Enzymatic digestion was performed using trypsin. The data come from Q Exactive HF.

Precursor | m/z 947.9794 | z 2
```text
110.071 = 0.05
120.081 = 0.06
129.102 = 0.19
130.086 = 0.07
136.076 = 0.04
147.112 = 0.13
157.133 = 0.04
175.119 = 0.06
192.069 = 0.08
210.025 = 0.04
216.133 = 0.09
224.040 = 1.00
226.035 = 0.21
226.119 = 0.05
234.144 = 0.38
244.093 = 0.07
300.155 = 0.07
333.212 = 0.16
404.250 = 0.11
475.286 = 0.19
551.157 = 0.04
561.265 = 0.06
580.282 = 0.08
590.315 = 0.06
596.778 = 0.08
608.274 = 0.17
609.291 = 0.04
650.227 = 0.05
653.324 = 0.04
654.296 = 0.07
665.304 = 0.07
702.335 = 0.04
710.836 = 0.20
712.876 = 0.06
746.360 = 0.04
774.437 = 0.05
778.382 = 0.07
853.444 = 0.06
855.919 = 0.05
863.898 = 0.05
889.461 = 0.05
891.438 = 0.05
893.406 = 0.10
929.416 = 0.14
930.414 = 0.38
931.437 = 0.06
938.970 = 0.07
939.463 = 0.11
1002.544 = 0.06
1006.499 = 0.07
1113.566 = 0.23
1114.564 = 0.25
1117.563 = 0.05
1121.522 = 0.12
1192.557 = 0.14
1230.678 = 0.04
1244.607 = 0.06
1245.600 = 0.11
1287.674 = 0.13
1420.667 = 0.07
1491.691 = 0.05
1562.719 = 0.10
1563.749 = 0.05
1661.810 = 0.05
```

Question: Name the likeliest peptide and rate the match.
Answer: LAGDNHGLDIDALDAAVSK 99%

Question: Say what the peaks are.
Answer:
- immonium H, 110.071
- y1-H2O, 129.102
- y1-NH3, 130.086
- y1, 147.112
- a2, 157.133
- y2-H2O, 216.133
- y2, 234.144
- internal AGD, 244.093
- internal IDA, 300.155
- y3, 333.212
- y4, 404.250
- y5, 475.286
- b11^2, 561.265
- a6, 580.282
- y6, 590.315
- b12^2, 596.778
- b6, 608.274
- b13^2, 653.324
- b7, 665.304
- b14-NH3^2, 702.335
- b14^2, 710.836
- y14^2, 712.876
- b15^2, 746.360
- y8, 774.437
- b8, 778.382
- y17^2, 855.919
- y9, 889.461
- y18^2, 891.438
- b9, 893.406
- p-H2O^2, 938.970
- p-NH3^2, 939.463
- y10, 1002.544
- b10, 1006.499
- y11, 1117.563
- b11, 1121.522
- b12, 1192.557
- y13, 1287.674
- b14, 1420.667
- b15, 1491.691
- b16, 1562.719
- b17, 1661.810

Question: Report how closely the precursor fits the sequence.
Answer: The calculated m/z comes out at 947.9789, for an error of +0.5 ppm.

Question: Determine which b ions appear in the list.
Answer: b6, b7, b8, b9, b10, b11, b12, b13, b14, b15, b16 and b17.